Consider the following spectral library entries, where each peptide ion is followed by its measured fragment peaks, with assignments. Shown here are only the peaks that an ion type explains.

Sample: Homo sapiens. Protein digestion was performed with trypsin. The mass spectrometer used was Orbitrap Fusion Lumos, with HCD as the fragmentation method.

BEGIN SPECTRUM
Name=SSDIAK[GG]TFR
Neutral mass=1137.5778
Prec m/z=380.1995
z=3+
# peak_mz|Height|ion
120.080|25|immonium F
147.076|64|a(2)+
157.061|27|b(2)-H2O+
175.071|36|b(2)+
175.119|63|y(1)+
272.086|34|b(3)-H2O+
290.097|37|b(3)+
322.188|43|y(2)+
333.194|20|y(4)++
423.235|91|y(3)+
665.374|54|y(4)+
736.411|100|y(5)+
END SPECTRUM
Conf.: near certain, 99%

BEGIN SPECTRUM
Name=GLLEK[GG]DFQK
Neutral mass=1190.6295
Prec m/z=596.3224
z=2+
# peak_mz|Height|ion
129.102|39|y(1)-H2O+
143.118|68|a(2)+
147.112|33|y(1)+
171.113|29|b(2)+
511.274|34|y(7)++
779.408|98|y(5)+
908.446|100|y(6)+
1021.535|97|y(7)+
END SPECTRUM
Conf.: near certain, 98%